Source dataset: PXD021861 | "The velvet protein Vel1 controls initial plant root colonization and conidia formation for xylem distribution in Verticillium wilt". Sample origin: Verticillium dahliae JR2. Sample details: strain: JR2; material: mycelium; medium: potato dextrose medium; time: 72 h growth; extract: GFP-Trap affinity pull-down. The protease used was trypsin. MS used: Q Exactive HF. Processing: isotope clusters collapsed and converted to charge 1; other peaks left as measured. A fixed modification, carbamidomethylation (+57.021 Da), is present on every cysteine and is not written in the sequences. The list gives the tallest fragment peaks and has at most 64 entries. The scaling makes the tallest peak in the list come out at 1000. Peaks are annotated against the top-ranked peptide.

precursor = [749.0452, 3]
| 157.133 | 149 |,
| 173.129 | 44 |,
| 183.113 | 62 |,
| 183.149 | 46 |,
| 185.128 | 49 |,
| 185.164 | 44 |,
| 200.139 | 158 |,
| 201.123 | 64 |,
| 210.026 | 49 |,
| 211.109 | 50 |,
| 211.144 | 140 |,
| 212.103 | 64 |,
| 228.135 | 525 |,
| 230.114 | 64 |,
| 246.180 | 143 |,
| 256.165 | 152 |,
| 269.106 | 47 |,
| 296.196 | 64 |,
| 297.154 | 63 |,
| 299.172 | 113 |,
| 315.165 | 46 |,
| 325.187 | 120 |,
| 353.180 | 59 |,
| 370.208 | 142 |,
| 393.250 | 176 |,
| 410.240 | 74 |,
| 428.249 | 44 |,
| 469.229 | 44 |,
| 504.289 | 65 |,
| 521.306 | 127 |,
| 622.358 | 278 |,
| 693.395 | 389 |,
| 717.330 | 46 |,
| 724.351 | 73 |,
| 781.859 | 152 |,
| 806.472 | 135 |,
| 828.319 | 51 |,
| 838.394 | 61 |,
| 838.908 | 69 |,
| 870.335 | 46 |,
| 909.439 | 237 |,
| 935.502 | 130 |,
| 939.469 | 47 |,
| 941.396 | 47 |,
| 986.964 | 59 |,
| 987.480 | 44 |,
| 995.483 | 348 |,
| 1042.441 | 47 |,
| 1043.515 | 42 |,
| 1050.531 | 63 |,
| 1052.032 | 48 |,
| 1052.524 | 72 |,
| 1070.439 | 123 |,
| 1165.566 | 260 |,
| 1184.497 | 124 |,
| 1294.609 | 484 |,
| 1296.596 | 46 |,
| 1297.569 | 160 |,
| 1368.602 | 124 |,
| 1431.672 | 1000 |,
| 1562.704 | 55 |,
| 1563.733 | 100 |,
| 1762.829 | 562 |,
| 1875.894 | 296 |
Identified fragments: 246.180 y2 +VK, 393.250 y3 +F, 521.306 y4 +Q, 622.358 y5 +T, 693.395 y6 +A, 806.472 y7 +L, 935.502 y8 +E, 1050.531 y9 +D, 1165.566 y10 +D, 1294.609 y11 +E, 1431.672 y12 +H, 1562.704 y13 +M, 781.859 y13(2+), 838.394 y14(2+) +L, 1762.829 y15 +S, 1875.894 y16 +L, 995.483 y17(2+) +N, 1052.032 y18(2+) +L, 256.165 b3 +AAL, 370.208 b4 +N, 504.289 y4-NH3, 986.964 y17-NH3(2+), 1043.515 y18-NH3(2+), 353.180 b4-NH3, 157.133 internal AL-CO, 173.129 internal LS-CO, 183.113 internal LS-H2O, 185.128 internal AL, 200.139 internal LN-CO, 201.123 internal LS, 212.103 internal TQ-H2O, 228.135 internal LN, 230.114 internal TQ, 269.106 internal MH, 297.154 internal NLS-H2O, 299.172 internal ALN, 315.165 internal NLS, 428.249 internal LNLS
Best hit: AALNLSLMHEDDELATQFVK, 99%
Modified residues: none
Precursor error: +1.8 ppm
Cleavages seen: 17 of 19
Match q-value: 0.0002
Observed mass: 2244.114 Da
Residues whose order the peaks leave open: V19-K20